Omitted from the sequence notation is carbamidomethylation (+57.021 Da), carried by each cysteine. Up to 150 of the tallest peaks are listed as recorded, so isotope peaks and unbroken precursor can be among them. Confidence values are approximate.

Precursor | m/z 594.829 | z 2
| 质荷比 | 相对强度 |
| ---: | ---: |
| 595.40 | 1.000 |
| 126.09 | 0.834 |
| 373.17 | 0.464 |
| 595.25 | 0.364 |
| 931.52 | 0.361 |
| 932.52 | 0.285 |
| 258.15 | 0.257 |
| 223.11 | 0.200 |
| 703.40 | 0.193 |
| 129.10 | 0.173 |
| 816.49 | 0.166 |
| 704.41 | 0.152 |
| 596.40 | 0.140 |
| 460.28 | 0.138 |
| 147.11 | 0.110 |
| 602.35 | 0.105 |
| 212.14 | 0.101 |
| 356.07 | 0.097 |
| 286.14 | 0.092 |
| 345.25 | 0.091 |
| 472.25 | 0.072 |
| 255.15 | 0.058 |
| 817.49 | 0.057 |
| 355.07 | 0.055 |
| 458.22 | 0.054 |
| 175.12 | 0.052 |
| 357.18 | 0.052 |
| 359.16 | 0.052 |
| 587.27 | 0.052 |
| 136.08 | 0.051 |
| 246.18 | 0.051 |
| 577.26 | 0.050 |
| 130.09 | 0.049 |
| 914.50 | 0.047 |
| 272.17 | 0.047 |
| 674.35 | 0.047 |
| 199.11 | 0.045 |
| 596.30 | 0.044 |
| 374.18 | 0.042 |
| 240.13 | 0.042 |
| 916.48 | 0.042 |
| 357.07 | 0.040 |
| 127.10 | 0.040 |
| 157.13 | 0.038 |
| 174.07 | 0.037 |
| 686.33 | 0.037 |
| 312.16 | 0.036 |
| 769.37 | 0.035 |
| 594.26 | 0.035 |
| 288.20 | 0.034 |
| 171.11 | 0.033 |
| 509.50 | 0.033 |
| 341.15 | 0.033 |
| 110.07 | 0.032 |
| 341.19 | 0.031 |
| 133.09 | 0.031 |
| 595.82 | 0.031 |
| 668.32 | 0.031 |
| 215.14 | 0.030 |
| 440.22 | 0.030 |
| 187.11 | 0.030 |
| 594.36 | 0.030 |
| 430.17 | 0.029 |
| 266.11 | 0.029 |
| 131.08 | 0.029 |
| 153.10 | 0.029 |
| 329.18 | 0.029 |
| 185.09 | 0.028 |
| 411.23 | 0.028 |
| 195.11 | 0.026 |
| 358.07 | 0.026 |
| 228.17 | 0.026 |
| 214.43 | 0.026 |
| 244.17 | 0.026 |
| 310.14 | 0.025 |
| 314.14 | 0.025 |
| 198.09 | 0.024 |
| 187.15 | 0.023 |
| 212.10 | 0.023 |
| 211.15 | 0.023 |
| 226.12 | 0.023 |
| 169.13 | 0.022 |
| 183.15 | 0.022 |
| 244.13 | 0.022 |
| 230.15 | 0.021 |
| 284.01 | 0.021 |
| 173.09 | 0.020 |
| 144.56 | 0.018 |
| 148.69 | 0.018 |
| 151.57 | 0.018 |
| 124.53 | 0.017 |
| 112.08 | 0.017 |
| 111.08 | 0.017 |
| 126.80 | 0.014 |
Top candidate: (ac)-SKDLTAADVVK
Reliability: 0.95
Modified residues: acetylation on the N-terminus | Elemental formula: C51H89N13O19 | Matched intensity: 40% | Protein match: RalA-binding protein 1 (RALBP1, Q15311) | Location: 151-161 | Species: Homo sapiens | Observed mass: 1187.643 Da
Annotated peaks: y1 (147.11); y2 (246.18); y3 (345.25); y4 (460.28); y6 (602.35); y7 (703.40); y8 (816.49); y9 (931.52); b2 (258.15); b3 (373.17); b9^2+ (472.25); y1-H2O (129.10); y1-NH3 (130.09); y2-H2O (228.17); y9-NH3 (914.50); b2-H2O (240.13); a2 (230.15); int TAA-H2O (226.12); int TAA (244.13); int ADV (286.14); int AADV (357.18); int TAAD (359.16); b3 13C (374.18); y7 13C (704.41); y8 13C (817.49); y9 13C (932.52)

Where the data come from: Sample species: Homo sapiens. The proteins had been digested by trypsin. Ions fragmented via HCD.